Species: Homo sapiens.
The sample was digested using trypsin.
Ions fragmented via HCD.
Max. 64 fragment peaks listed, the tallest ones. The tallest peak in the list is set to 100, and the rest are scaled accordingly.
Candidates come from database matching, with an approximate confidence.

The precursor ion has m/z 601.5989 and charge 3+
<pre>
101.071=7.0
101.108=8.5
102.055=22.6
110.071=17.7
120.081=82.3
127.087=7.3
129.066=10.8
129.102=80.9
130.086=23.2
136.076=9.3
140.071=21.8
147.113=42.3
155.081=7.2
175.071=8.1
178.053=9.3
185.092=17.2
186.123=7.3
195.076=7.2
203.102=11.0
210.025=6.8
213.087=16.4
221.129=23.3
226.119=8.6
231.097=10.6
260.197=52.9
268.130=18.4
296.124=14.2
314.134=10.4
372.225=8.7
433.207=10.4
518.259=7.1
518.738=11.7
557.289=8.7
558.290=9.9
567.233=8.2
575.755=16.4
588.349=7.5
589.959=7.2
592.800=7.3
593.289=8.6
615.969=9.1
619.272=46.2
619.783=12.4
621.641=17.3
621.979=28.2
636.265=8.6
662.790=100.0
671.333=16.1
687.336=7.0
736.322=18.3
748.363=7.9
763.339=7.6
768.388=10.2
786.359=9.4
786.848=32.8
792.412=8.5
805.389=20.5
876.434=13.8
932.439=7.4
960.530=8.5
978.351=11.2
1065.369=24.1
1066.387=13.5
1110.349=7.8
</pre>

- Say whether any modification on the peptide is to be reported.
  Yes, the peptide bears carbamidomethylation on C8 and carbamidomethylation on C11.

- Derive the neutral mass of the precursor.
  In daltons, 1801.775, from (m/z − 1.00728) × 3.

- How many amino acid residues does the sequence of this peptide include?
  16 amino acid residues.

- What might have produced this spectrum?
  ETTFSSNC[+57.0215]AGC[+57.0215]GRDIK (confident)

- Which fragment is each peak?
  [(101.071, "internal-AG-CO"), (101.108, "K immonium"), (102.055, "a1"), (120.081, "F immonium"), (129.066, "internal-AG"), (129.102, "y1-H2O"), (130.086, "y1-NH3"), (147.113, "y1"), (175.071, "internal-SS"), (203.102, "a2"), (213.087, "b2-H2O"), (231.097, "b2"), (260.197, "y2"), (314.134, "b3-H2O"), (518.738, "y9++"), (575.755, "y10++"), (588.349, "y5"), (619.272, "y11++"), (662.790, "y12++"), (736.322, "y13++"), (786.848, "y14++"), (805.389, "y7"), (876.434, "y8")]